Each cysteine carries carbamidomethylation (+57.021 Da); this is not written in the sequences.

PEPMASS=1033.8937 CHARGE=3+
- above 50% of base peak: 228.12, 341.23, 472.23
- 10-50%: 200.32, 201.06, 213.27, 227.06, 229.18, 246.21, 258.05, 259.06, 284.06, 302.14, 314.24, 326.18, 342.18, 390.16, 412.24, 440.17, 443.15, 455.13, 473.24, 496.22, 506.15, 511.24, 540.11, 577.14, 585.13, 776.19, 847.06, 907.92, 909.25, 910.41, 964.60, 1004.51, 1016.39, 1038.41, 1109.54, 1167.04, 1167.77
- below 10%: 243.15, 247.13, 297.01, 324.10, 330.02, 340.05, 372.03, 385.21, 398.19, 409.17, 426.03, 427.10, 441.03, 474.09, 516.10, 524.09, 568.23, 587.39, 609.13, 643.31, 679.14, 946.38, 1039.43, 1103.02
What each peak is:
a2 200.32
b2 or y2-H2O 228.12
y2 246.21
b3-NH3 324.10
b3 341.23
b4 440.17
b4 iso1 441.03
y4-NH3 or y8²⁺ 455.13
y4 472.23
y4 iso1 473.24
b5 511.24
b6 568.23
y5 585.13
y16²⁺ 907.92
b25³⁺ or y8 909.25
y9 1038.41
y9 iso1 1039.43
y10 1109.54
y20²⁺ 1167.04
Call: NIIVAGEAEEFLPLEDLHAEPVKLPEVK [0.90]
PTMs: none; Calculated mass: 3098.6540 Da; Mass error: +1.7 ppm; Protein match: 2,3-dihydroxybenzoate-AMP ligase (dhbE, P40871); Organism: Bacillus subtilis; Residues the ladder does not order: N1-I3, E7-A8, E9-L12, P13-H18, E20-K23, P25-E26, V27-K28

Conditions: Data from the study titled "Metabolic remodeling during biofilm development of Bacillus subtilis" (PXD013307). Sample from Bacillus subtilis subsp. subtilis NCIB 3610 = ATCC 6051 = DSM 10. Conditions of this sample: strain: NCIB 3610; material: pellicle biofilm cells; time: 32 h. The protease here was trypsin. Peptides were fragmented with HCD. Fragment masses are of low resolution, good to about 0.5 m/z.